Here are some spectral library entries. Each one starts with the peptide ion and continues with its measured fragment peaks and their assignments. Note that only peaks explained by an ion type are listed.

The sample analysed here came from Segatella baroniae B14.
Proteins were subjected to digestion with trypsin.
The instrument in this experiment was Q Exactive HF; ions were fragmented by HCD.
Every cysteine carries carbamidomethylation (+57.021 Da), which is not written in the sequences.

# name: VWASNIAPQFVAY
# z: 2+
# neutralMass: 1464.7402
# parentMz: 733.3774
Ion m/z,Intensity,annotation
101.0714,7,imm Q
120.0811,100,imm F
136.0758,31,imm Y
143.1180,6,internal-VA-CO
159.0916,10,imm W
171.1129,10,internal-VA
182.0813,59,y1
198.1239,6,internal-PQ-CO
219.1493,10,internal-FV-CO
226.1187,75,internal-PQ
247.1443,10,internal-FV
253.1182,41,y2
258.1241,7,internal-WA
258.1603,14,a2
286.1551,28,b2
297.1551,11,internal-APQ
357.1917,12,b3
373.1870,60,internal-PQF
386.2029,14,internal-ASNI
416.2295,7,a4
444.2231,13,b4
472.2564,33,internal-PQFV
543.2930,26,internal-PQFVA
558.2665,8,b5
653.3403,6,b6-H2O
654.3267,13,b6-NH3
671.3506,28,b6
714.3926,6,a7
724.3709,23,y6
725.3650,31,b7-NH3
742.3885,49,b7
795.4022,9,y7
950.4769,10,b9-NH3
967.5010,29,b9
1097.5420,6,b10-NH3
1114.5701,15,b10
Match probability: 99%

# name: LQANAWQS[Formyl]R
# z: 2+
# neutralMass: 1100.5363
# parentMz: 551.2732
Ion m/z,Intensity,annotation
84.0450,4,imm Q-NH3
86.0969,85,imm L/I
87.0557,12,imm N
101.0712,6,imm Q
175.1192,13,y1
225.1230,17,b2-NH3
242.1497,38,b2
273.1188,4,y2-NH3
290.1454,6,y2
313.1865,7,b3
401.1770,5,y3-NH3
418.2038,12,y3
485.7277,14,y8-H2O²⁺
604.2840,24,y4
675.3205,16,y5
789.3634,30,y6
860.3995,100,y7
971.4310,13,y8-NH3
988.4596,6,y8
Match probability: 90%

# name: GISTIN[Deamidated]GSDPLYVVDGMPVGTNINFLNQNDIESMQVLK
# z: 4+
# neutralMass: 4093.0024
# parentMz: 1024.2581
Ion m/z,Intensity,annotation
341.1813,31,b4-H2O
359.2659,31,y3
454.2671,36,b5-H2O
469.2399,28,internal-PVGTN
487.3206,23,y4
582.3206,41,internal-PVGTNI
644.3192,15,b7
705.3998,70,y6
834.4329,69,y7
846.3788,15,b9
947.5190,63,y8
1038.5116,32,b11-H2O
1056.5197,91,b11
1062.5375,53,y9
1159.5543,18,y10-NH3
1176.5940,73,y10
1187.6212,92,y21²⁺
1201.5828,23,b12-H2O
1219.5785,80,b12
1304.6339,37,y11
1318.6536,22,b13
1319.6505,25,b13 iso1
1401.6593,25,y12-NH3
1418.6957,100,y12
1531.7628,43,y13
1532.7622,47,b15
1678.8267,39,y14
1792.8716,46,y15
Match probability: 95%